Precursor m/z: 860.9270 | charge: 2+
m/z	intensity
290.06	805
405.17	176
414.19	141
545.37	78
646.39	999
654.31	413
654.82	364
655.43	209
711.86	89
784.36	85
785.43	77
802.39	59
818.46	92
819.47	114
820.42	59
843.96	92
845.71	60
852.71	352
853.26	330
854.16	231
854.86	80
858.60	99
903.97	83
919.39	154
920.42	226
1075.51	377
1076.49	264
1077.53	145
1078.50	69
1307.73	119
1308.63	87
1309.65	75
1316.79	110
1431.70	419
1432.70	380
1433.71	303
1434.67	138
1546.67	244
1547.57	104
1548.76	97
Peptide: GLQDMGSITGDLKDDR
P(correct): 99%
Mods: none
Calculated mass: 1719.8098 Da
Precursor error: +17.2 ppm
Share of listed intensity explained: 62%
Backbone bonds with an ion: 9 of 15
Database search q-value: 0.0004
Taxon: Desulfococcus multivorans
Neutral mass: 1719.839 Da
Stretches of unproven order: G1-Q3, G6-I8, G10-D11, L12-K13
Peak assignments: 290.06 (y2 +DR); 405.17 (y3 +D); 646.39 (y5 +LK); 818.46 (y7 +GD); 919.39 (y8 +T); 1307.73 (y12); 654.31 (y12(2+)); 711.86 (y13(2+) +D); 414.19 (b4); 545.37 (b5 +M); 802.39 (b8 +GSI); 1075.51 (b11 +TGD); 1316.79 (b13 +LK); 1431.70 (b14 +D); 1546.67 (b15 +D); 784.36 (b8-H2O); 1076.49 (b11+i); 1308.63 (y12+i); 1432.70 (b14+i); 1547.57 (b15+i)

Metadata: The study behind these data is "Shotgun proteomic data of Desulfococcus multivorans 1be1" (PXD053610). Sampled organism(s): Desulfococcus multivorans DSM 2059. Recorded for this sample: strain: 1be1 (DSM 2059); material: cells; extract: whole-cell lysate, tryptic digest (soluble proteins, shotgun). Protein cleavage by trypsin. What were the spectra measured on? Bruker Daltonics amaZon series. Fragments were measured at unit resolution, so match them within 0.5 m/z.